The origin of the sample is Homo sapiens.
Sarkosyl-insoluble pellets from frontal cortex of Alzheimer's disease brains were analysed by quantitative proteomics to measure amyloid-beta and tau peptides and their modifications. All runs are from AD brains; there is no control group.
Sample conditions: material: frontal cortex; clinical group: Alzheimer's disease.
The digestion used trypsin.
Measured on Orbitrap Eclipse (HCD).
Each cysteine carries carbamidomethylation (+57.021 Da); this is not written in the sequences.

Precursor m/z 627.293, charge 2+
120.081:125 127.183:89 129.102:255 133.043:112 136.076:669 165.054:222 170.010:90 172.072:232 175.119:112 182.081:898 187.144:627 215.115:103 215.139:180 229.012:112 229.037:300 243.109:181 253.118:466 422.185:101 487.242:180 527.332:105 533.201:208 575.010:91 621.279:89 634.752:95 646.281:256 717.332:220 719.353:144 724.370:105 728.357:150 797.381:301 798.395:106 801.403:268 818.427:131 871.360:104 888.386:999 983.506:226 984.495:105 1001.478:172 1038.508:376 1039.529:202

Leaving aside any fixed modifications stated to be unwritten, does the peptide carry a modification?
The answer is no.

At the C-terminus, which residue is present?
The residue is tyrosine (Y).

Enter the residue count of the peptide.
Peptide length = 11 residues.

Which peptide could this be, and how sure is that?
- GNALKEDCIAY 99%

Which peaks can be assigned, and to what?
imm(C(cam)) (133.04) | imm(Y) (136.08) | b(2) (172.07) | y(1) (182.08) | a(3) (215.12) | b(3) (243.11) | y(2) (253.12) | internal KEDC (533.20) | b(7) (728.36) | b(8)-NH3 (871.36) | b(8) (888.39) | b(9) (1001.48)

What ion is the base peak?
The peak at m/z 888.386 is b(8): the first 8 residues (GNALKEDC), charge 1+.